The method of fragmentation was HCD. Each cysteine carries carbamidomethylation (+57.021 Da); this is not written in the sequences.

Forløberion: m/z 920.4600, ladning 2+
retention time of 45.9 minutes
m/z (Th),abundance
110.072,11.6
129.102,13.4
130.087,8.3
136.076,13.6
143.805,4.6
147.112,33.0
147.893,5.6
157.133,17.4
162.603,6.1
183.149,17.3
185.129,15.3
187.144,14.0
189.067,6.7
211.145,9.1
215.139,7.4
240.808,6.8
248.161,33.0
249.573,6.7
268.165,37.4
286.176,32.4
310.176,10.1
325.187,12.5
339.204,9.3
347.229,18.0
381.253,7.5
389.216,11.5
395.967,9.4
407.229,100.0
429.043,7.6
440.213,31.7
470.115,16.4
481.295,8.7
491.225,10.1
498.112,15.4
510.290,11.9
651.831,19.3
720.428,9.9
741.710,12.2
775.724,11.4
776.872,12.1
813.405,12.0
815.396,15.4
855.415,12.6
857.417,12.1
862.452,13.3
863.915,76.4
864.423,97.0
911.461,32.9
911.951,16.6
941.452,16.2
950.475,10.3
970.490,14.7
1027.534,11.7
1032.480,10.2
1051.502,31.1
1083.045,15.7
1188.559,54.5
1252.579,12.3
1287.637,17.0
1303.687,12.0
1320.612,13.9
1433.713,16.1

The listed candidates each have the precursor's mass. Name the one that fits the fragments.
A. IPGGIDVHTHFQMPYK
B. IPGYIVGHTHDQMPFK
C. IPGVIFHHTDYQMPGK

A, sequence IPGGIDVHTHFQMPYK. Number of matched b and y ions: 15 for A, 5 for B and 5 for C.

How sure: probable
Annotated peaks:
- H immonium, 110.07
- y1-H2O, 129.10
- y1-NH3, 130.09
- Y immonium, 136.08
- y1, 147.11
- a2, 183.15
- b2, 211.15
- b3, 268.17
- y2, 310.18
- b4, 325.19
- y3-H2O, 389.22
- y3, 407.23
- internal PGGID, 440.21
- b12²⁺, 651.83
- y6, 813.41
- y14²⁺, 815.40
- y15-NH3²⁺, 855.42
- y15²⁺, 863.92
- y15²⁺ 13C, 864.42
- precursor-H2O²⁺, 911.46
- precursor-NH3²⁺, 911.95
- b10, 1027.53
- y8, 1051.50
- y9, 1188.56
- y10, 1287.64
- b13, 1433.71